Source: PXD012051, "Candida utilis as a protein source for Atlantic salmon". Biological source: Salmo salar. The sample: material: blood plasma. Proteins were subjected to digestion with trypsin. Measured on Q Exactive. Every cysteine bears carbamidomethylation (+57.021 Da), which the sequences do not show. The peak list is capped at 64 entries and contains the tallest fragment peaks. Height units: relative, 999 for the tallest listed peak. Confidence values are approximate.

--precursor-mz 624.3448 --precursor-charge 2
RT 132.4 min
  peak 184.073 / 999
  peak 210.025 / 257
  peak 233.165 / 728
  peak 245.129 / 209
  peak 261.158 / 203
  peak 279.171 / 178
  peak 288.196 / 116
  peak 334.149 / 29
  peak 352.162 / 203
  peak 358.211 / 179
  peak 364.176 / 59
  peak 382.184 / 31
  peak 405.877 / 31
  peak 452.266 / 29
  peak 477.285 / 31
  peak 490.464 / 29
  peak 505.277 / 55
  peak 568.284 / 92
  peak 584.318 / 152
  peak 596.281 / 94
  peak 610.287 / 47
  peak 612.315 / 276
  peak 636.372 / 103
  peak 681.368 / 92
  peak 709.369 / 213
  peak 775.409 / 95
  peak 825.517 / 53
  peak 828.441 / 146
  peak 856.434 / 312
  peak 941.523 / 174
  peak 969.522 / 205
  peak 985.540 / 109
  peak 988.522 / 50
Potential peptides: {"FIVDHPFLFL": "98%"}
Formula: C65H90N12O13
Theoretical neutral mass: 1246.6750 Da
Error: +0.0 ppm
Intensity explained: 57%
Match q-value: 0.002
Source protein: Heparin cofactor 2 (LOC106580206, A0A1S3NM66)
Protein positions: 483-492
Organism: Salmo salar
Peak identities: 233.165 a2; 856.434 b7; 612.315 b5; 709.369 b6; 969.522 b8; 261.158 b2; 352.162 int VDH; 358.211 int PFL; 279.171 y2; 941.523 a8; 584.318 a5; 828.441 a7; 636.372 y5; 681.368 a6